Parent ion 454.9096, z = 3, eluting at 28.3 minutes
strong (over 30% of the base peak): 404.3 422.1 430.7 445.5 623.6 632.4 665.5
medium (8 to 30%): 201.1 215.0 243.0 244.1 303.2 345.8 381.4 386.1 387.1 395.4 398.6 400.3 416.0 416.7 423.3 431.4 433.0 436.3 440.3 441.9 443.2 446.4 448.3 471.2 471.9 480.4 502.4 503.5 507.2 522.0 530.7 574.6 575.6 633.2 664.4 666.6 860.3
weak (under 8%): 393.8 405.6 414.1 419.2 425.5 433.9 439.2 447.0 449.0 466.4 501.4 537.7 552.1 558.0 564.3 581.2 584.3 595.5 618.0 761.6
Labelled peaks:
m/z 303.2: y3 +GAR
m/z 404.3: y4 +T
m/z 503.5: y5 +V
m/z 574.6: y6 +A
m/z 400.3: y8++ +PQ
m/z 632.4: y12++
m/z 564.3: b5
m/z 395.4: b7++ +PQ
m/z 430.7: b8++ +A
m/z 480.4: b9++ +V
m/z 623.6: y12-H2O++
m/z 522.0: b10-H2O++
m/z 422.1: y12+++ or b8-H2O++
m/z 575.6: y6 isotope
Candidate: VPEHTPQAVTGAR
How sure: confident
Protein: Kinesin-like protein (Tb11.02.0790, Q386I3); Neutral mass: 1361.707 Da; Stretches of unproven order: P2-T5, P6-Q7, G11-R13

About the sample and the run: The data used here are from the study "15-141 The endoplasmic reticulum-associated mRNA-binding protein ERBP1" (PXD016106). This one is from Trypanosoma brucei. Conditions of this sample: material: bloodstream-form cells, affinity-purified protein complexes; extract: tandem affinity purification eluate. Protein cleavage by trypsin. Spectra from LTQ Orbitrap, fragmentation method CID. Fragment m/z values are accurate only to about 0.5.